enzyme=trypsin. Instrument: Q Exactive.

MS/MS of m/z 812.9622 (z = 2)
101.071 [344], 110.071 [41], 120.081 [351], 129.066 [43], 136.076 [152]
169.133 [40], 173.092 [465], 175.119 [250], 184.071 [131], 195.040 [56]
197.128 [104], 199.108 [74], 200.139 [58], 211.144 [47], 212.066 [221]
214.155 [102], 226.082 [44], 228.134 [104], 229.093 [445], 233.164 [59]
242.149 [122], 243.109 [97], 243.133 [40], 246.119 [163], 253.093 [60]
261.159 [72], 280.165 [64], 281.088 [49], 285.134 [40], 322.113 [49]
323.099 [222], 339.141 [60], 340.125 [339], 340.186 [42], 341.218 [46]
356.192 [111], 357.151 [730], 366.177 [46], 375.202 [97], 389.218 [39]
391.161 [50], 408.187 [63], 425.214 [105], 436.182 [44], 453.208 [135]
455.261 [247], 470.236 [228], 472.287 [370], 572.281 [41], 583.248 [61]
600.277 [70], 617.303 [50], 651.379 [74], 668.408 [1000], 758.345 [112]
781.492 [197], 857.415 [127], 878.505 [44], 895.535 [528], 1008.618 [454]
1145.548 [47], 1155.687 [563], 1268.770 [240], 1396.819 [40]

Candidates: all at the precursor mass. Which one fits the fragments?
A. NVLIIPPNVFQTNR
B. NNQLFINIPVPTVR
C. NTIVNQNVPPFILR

Option: B; peptide: NNQLFINIPVPTVR. Series b and y, matched ions: 1 for A, 13 for B and 1 for C.

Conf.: 99%
Fragment annotation:
y1: 175.119
y4: 472.287
y6: 668.408
y7: 781.492
y8: 895.535
y9: 1008.618
y10: 1155.687
y11: 1268.770
y12: 1396.819
b2: 229.093
b3: 357.151
b4: 470.236
b5: 617.303
y4-NH3: 455.261
y6-NH3: 651.379
y8-NH3: 878.505
b2-NH3: 212.066
b3-H2O: 339.141
b3-NH3: 340.125
b4-NH3: 453.208
b5-NH3: 600.277
int PV-CO: 169.133
int PV: 197.128
int PT: 199.108
int IN-CO: 200.139
int IP: 211.144
int QL-CO: 214.155
int IN: 228.134
int LF-CO: 233.164
int QL: 242.149
int NQ: 243.109
int LF: 261.159
int INI: 341.218
int NQL: 356.192
int FIN: 375.202
int QLF: 389.218
Imm-Q: 101.071
Imm-F: 120.081